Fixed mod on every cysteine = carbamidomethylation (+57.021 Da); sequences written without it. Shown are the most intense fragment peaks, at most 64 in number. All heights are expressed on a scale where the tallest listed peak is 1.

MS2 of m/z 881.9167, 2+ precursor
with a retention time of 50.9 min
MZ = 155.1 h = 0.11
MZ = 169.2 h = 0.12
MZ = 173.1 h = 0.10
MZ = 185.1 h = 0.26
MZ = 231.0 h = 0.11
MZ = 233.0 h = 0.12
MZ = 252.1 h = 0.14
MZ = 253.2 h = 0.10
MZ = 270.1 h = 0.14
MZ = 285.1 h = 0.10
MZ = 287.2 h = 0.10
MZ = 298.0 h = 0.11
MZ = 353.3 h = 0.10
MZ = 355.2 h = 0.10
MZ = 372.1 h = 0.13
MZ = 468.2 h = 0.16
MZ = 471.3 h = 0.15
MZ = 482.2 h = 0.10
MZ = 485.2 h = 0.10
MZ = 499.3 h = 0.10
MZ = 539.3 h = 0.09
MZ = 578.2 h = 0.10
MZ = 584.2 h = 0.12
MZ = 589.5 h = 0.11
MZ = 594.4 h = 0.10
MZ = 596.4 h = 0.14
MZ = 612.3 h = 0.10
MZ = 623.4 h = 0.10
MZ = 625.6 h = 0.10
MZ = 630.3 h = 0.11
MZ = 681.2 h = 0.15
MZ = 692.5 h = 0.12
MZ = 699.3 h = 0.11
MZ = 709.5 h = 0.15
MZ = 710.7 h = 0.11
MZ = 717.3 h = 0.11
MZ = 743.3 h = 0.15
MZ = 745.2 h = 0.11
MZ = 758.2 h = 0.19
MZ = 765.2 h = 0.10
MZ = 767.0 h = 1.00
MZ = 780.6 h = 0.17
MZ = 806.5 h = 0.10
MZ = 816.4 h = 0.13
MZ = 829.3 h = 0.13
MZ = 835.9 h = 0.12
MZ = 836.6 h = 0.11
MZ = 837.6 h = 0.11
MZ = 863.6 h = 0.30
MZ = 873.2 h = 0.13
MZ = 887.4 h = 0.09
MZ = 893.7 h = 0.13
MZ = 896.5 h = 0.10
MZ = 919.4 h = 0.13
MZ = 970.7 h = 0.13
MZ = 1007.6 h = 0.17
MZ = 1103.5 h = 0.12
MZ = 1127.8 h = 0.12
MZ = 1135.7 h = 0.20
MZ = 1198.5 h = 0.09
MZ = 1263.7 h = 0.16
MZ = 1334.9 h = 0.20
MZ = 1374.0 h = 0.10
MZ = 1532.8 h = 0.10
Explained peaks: 185.1 [y1]; 355.2 [y3]; 589.5 [y5]; 717.3 [y6]; 816.4 [y7]; 887.4 [y8]; 1103.5 [y10]; 699.3 [y6-H2O]; 758.2 [b7-NH3]; 873.2 [p-H2O++]
Hits:
1. LGMENDDTAVQYAIGR[Label:13C(6)15N(4)], 90%
Formula: C67[13C]6H117N17[15N]4O27S
Monoisotopic mass: 1761.8231 Da
Intensity explained: 15%
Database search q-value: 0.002
Source protein: Cleavage stimulation factor subunit 1 (CSTF1, Q05048)
Protein positions: 56-71
Neutral mass: 1761.819 Da

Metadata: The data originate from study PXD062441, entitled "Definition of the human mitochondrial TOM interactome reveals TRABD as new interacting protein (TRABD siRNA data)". The sample analysed here came from Homo sapiens. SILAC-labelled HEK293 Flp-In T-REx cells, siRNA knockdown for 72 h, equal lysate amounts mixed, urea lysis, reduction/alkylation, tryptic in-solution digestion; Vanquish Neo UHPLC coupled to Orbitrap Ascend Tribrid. The protease here was trypsin. Fragment spectra were generated by HCD and measured on Orbitrap Ascend. Expect fragment mass errors of up to 0.5 m/z.